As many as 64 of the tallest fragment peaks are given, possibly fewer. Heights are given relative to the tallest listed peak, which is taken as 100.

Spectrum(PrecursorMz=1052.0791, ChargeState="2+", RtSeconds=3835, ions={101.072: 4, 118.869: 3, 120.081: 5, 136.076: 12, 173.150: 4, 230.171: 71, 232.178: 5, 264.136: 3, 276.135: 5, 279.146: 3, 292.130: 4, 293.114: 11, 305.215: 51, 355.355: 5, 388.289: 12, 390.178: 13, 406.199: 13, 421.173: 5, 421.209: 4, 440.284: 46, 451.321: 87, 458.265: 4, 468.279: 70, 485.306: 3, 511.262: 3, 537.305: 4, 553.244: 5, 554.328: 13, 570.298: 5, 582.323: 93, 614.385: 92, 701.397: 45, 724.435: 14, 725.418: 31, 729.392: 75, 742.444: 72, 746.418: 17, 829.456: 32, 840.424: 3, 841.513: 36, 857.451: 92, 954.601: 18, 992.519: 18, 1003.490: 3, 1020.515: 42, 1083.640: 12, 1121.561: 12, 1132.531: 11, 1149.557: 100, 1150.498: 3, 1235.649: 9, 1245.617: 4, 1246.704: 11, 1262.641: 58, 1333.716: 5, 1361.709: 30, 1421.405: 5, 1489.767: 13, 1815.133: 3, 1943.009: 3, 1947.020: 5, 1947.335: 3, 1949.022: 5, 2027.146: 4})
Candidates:
1) [+304.2071]-YNFQYELVQYK[+304.2071] [99%]
Modifications: a TMTpro tag on the N-terminus and a TMTpro tag on K11; Elemental formula: C88[13C]14H149N17[15N]4O26; Precursor mass error: +4.9 ppm; Explained intensity: 87%; Bonds covered: 10 of 10; Residues whose order the peaks leave open: none
Identified fragments:
mz,ion
101.072,Imm-Q
120.081,Imm-F
136.076,Imm-Y
264.136,internal QY-CO
276.135,internal FQ
292.130,internal QY
293.114,internal YE
305.215,whole tag
390.178,internal NFQ
406.199,internal YEL
421.173,internal QYE
440.284,a1
451.321,y1
468.279,b1
553.244,internal NFQY
554.328,a2
582.323,b2
614.385,y2
701.397,a3
724.435,y3-H2O
725.418,y3-NH3
729.392,b3
742.444,y3
829.456,a4
840.424,b4-NH3
841.513,y4
857.451,b4
954.601,y5
992.519,a5
1003.490,b5-NH3
1020.515,b5
1083.640,y6
1121.561,a6
1132.531,b6-NH3
1149.557,b6
1245.617,b7-NH3
1246.704,y7
1262.641,b7
1333.716,a8
1361.709,b8
1489.767,b9

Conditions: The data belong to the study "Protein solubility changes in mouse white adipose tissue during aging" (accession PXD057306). The sample was sourced from Mus musculus. Sample conditions: run type: fraction series; material: white adipose tissue; fraction: basic pH reverse phase fraction 40. Proteins were proteolysed with trypsin. The instrument in this experiment was Q Exactive HF; ions were fragmented by HCD.